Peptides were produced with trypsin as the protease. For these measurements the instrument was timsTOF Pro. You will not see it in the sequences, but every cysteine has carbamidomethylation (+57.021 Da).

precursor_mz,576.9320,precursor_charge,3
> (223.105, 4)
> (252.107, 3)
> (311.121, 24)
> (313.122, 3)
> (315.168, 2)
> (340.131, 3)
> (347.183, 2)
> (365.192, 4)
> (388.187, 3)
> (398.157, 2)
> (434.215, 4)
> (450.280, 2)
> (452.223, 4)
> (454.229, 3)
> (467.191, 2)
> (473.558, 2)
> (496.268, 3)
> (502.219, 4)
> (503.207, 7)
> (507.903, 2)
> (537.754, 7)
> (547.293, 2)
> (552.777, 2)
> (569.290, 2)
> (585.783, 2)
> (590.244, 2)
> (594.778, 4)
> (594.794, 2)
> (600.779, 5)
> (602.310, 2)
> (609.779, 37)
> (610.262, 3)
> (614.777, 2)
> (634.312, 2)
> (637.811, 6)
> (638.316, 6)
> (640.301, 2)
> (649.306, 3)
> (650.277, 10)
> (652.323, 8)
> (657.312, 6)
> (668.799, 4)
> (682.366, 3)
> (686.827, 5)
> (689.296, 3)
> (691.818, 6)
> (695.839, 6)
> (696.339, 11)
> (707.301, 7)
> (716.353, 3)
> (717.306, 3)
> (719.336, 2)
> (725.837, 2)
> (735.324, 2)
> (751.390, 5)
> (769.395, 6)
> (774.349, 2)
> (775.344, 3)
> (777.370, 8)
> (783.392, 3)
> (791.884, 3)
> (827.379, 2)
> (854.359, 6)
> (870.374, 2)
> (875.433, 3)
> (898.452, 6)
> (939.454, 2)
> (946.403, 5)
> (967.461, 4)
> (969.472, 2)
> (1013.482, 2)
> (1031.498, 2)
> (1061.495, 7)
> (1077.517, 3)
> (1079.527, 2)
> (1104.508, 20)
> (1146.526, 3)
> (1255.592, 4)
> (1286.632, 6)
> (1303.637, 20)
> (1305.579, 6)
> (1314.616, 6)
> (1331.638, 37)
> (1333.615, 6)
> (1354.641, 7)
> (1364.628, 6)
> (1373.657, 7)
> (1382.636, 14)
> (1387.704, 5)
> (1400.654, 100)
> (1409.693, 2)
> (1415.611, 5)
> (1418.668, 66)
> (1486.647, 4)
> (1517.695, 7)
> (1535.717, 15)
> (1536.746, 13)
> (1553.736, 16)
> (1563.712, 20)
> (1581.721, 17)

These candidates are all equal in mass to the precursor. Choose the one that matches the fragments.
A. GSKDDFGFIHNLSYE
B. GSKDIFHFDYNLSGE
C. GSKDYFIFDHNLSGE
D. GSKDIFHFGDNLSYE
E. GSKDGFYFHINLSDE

Best fit: A
The matched b and y ions number 16 for A, 4 for B, 4 for C, 9 for D and 4 for E.

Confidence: 99%
Matched peaks: 252.107 is b5^2 | 311.121 is y2 | 315.168 is internal NLS | 365.192 is internal IHN | 388.187 is b4 | 398.157 is y3 | 452.223 is internal HNLS | 467.191 is internal DFGF | 503.207 is b5 | 600.779 is b11-H2O^2 | 609.779 is b11^2 | 650.277 is b6 | 657.312 is b12-H2O^2 | 689.296 is b7-H2O | 707.301 is b7 | 827.379 is y14-H2O^2 | 854.359 is b8 | 875.433 is y7 | 939.454 is a9 | 967.461 is b9 | 1061.495 is y9-H2O | 1079.527 is y9 | 1104.508 is b10 | 1303.637 is a12 | 1314.616 is b12-NH3 | 1331.638 is b12 | 1400.654 is b13-H2O | 1418.668 is b13 | 1553.736 is a14 | 1563.712 is b14-H2O | 1581.721 is b14